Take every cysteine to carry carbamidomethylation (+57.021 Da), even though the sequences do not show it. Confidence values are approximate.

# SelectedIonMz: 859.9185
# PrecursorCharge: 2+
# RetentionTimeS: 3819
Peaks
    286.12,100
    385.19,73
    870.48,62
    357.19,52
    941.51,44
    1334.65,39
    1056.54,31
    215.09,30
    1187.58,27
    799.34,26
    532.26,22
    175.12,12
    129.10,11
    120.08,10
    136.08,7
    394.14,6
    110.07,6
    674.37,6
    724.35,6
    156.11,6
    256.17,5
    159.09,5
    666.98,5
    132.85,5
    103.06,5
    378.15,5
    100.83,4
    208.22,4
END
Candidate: [+26.0157]-MGAVFMDAPVSGGVGAAR
P(correct): 0.40
Neutral mass: 1717.822 Da
Fragment assignments: 120.08 = imm. F, 175.12 = y(1), 215.09 = b(2), 286.12 = b(3), 357.19 = a(4), 385.19 = b(4), 394.14 = internal FMD, 532.26 = b(5), 870.48 = y(10), 941.51 = y(11), 1056.54 = y(12), 1187.58 = y(13), 1334.65 = y(14)

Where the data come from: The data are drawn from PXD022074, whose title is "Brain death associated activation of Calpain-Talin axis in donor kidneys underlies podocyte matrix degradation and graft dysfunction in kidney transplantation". Sample source (organism): Homo sapiens. The study asks whether proteolytic degradation of podocyte cytoskeletal proteins in kidneys donated after brain death relates to post-transplant graft dysfunction. Pooled donor kidney biopsies from suboptimal and good outcome groups were separated by SDS-PAGE, and gel lanes were cut into slices for protein topography and migration analysis (PROTOMAP). Each pool was run in two aliquot lanes. Experimental condition: run type: fraction series; material: kidney cortex biopsy, pooled; fraction: gel slice 17. Proteolysis: trypsin. MS/MS acquired on Q Exactive HF.